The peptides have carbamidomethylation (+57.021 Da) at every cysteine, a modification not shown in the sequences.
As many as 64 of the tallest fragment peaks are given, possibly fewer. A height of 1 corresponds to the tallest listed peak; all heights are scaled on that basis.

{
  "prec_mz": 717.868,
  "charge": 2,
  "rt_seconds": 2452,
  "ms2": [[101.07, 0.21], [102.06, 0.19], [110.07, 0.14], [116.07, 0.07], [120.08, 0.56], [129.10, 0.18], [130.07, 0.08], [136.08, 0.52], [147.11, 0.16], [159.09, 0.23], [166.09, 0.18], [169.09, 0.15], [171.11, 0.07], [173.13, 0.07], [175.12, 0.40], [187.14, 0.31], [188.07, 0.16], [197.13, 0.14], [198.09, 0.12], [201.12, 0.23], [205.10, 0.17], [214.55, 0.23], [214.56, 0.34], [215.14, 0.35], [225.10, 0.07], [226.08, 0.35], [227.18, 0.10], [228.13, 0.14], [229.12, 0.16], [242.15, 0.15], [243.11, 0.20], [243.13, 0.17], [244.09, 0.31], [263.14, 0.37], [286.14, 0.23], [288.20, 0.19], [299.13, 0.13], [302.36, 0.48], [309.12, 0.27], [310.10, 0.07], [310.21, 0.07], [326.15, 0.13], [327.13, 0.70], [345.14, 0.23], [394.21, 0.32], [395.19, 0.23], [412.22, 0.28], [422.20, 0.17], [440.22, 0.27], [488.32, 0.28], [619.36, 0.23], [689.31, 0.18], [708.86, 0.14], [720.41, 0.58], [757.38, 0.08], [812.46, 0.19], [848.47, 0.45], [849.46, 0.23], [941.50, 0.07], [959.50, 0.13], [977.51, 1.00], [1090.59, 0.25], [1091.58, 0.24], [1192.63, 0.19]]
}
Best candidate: Q(deam)NTIEQTMSILR
Confidence in the match: 55%
Identified fragments: 175.12 is y1, 288.20 is y2, 488.32 is y4, 619.36 is y5, 720.41 is y6, 848.47 is y7, 977.51 is y8, 1090.59 is y9, 244.09 is b2, 345.14 is b3, 959.50 is y8-H2O, 226.08 is b2-H2O, 327.13 is b3-H2O, 440.22 is b4-H2O, 102.06 is a1, 708.86 is precursor-H2O++, 101.07 is immonium Q

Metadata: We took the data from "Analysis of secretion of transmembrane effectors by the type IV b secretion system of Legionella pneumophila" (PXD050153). The sample analysed here came from Legionella pneumophila. Digestion protease: trypsin. Acquisition details: instrument Q Exactive, fragmentation HCD.